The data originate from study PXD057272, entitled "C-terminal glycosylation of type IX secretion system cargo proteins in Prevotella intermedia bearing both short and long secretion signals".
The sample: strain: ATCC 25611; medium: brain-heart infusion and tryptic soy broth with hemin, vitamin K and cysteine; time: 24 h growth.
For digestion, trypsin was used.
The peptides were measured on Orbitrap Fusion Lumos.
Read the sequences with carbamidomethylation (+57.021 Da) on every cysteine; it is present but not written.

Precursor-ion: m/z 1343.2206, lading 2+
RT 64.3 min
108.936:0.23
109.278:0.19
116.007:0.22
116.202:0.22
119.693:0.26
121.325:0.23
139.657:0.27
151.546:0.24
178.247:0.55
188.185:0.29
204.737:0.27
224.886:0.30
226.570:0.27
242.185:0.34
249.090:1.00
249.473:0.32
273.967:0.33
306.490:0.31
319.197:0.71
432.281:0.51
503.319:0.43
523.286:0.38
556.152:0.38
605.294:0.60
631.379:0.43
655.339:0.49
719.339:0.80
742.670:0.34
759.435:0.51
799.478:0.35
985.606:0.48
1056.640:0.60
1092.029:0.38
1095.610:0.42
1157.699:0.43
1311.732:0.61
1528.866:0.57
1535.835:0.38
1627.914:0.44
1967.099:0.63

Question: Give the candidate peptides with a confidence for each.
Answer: TM(+15.99)LKDNPELVEEITALIQQAITAK [0.99]

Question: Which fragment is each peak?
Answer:
* 242.19 = int LK
* 249.09 = b2
* 319.20 = y3
* 432.28 = y4
* 503.32 = y5
* 605.29 = b5
* 631.38 = y6
* 655.34 = b6-CH4SO
* 719.34 = b6
* 759.44 = y7
* 985.61 = y9
* 1056.64 = y10
* 1157.70 = y11
* 1528.87 = y14
* 1627.91 = y15
* 1967.10 = y18

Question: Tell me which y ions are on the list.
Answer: y3, y4, y5, y6, y7, y9, y10, y11, y14, y15 and y18.

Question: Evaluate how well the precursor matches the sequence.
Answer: We calculate m/z 1343.2226, so the error is -1.5 ppm.

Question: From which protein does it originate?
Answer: Protein RecA (recA, A0A2G9IEI4), residues 314 to 337.